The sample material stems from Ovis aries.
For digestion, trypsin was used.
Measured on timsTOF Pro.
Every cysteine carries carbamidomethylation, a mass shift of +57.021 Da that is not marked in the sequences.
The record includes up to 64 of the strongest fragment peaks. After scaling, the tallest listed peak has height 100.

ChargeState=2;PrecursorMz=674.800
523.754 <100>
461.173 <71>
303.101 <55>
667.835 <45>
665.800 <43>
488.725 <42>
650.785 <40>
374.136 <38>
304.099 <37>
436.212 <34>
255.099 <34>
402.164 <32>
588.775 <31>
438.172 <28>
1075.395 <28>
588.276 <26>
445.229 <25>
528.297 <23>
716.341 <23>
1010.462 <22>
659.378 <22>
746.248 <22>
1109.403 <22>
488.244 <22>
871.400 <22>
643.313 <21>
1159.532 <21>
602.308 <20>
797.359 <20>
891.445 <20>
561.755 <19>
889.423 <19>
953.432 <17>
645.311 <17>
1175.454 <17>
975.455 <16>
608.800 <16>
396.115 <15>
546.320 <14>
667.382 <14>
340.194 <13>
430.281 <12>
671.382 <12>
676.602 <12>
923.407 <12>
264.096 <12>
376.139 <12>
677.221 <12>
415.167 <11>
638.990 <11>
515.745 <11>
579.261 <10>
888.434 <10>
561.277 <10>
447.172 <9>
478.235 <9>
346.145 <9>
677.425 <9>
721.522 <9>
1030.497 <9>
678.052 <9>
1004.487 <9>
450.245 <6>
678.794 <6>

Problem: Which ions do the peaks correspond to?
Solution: 523.754 y11++, 461.173 b4, 303.101 b2, 665.800 precursor-H2O++, 374.136 b3, 436.212 y9-NH3++, 588.775 y12++ isotope, 1075.395 b11, 588.276 y12++, 528.297 y4-NH3, 871.400 y9-NH3, 643.313 y5-NH3, 975.455 y10, 430.281 y3, 579.261 y12-H2O++, 888.434 y9, 346.145 a3

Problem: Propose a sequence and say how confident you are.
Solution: (+42.01)-MEASGGGGDDRVR (confidence 0.99)